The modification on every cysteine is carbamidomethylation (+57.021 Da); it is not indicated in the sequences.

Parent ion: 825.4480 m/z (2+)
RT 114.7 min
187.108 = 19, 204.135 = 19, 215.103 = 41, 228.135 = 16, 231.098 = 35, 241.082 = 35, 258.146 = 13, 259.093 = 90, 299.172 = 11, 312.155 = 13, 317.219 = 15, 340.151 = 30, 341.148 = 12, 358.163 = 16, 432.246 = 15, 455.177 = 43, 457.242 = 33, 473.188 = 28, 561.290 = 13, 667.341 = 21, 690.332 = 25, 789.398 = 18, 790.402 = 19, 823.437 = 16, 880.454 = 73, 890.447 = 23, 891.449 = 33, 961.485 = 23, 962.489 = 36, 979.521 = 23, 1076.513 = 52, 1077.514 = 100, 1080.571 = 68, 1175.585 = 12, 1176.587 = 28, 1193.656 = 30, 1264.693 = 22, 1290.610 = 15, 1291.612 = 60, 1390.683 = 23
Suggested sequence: SAVQAITVGGVGTSQFK
Reliability: almost certain
Close rivals: -
Molecular formula: C72H120N20O24
Taxon: Gallus gallus
Neutral mass: 1648.881 Da
Order not fixed by the main ion series: S1-V3, G10-V11, G12-K17
Fragment matches: 667.34 y6, 823.44 y8, 880.45 y9, 979.52 y10, 1080.57 y11, 1193.66 y12, 1264.69 y13, 258.15 b3, 457.24 b5, 962.49 y10-NH3, 299.17 int(AVQ)

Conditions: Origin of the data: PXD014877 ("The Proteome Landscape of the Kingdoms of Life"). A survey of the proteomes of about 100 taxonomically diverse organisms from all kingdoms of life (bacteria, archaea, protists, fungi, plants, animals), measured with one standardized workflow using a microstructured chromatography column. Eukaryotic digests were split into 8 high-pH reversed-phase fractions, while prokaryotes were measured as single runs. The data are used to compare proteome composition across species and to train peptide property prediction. Sample conditions: organism: Gallus gallus; fraction: high-pH fraction 7. Proteolytic enzyme: trypsin. MS instrument: Q Exactive | fragmentation: HCD.